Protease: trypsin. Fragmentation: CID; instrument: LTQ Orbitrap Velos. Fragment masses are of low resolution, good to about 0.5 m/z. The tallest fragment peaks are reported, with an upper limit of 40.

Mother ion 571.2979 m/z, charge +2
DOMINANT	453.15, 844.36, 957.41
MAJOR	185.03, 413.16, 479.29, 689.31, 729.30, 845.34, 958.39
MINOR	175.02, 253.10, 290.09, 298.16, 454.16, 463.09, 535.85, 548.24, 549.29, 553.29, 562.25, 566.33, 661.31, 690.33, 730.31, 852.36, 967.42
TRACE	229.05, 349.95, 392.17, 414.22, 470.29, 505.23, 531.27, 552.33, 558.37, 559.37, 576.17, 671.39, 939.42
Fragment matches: {"y1+ +R": 175.02, "y2+ +D": 290.09, "y3+ +Y": 453.15, "y4+ +L": 566.33, "y5+ +Y": 729.30, "y6+ +D": 844.36, "y7+ +L": 957.41, "y7++": 479.29, "y8++ +L": 535.85, "b2+ +AL": 185.03, "b3+ +L": 298.16, "b4+ +D": 413.16, "b5+ +Y": 576.17, "b6+ +L": 689.31, "b7+ +Y": 852.36, "b8+ +D": 967.42, "b5-H2O+": 558.37, "b6-H2O+": 671.39, "a6+": 661.31, "y4-H2O+ or a5+": 548.24, "precursor-H2O++": 562.25, "b4+ isotope": 414.22, "y3+ isotope": 454.16, "b6+ isotope": 690.33, "y5+ isotope": 730.31, "y6+ isotope": 845.34, "y7+ isotope": 958.39}
Peptide matches:
1) ALLDYLYDR (firm, 99%)
Calculated mass: 1140.5815 Da; Precursor mass error: -0.2 ppm; Backbone bonds with an ion: 8 of 8; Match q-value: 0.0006; Order not shown by the fragments: none